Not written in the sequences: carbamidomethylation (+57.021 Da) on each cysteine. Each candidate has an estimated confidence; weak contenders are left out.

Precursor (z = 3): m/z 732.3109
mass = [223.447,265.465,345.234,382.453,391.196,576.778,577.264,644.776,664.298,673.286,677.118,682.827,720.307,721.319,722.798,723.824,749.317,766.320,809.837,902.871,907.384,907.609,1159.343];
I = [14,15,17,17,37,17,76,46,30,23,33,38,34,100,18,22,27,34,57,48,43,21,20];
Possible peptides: {"[+27.9949]-KGDVEGSQSQDEGEGSGESER": "25%", "another sequence or form": "75%"}
Observed mass: 2193.911 Da
Peaks accounted for: 391.196 is y3; 577.264 is y5; 644.776 is b12^2; 664.298 is y6; 673.286 is b13^2; 721.319 is y7; 766.320 is b15^2; 809.837 is b16^2; 902.871 is b18^2; 907.384 is y9

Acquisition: The analysed material came from Homo sapiens. Sample details: strain: HEK293F; material: purified mGlu3-beta-arrestin1-scFv30 protein complex; genotype: co-expression of FLAG-mGlu3, beta-arrestin1-scFv30 and GRK2; medium: SMM293-TII expression medium; time: 48 h post-transfection; extract: Fe-NTA phosphopeptide enrichment of tryptic digest. Protease: trypsin. Instrument: Orbitrap Fusion, CID.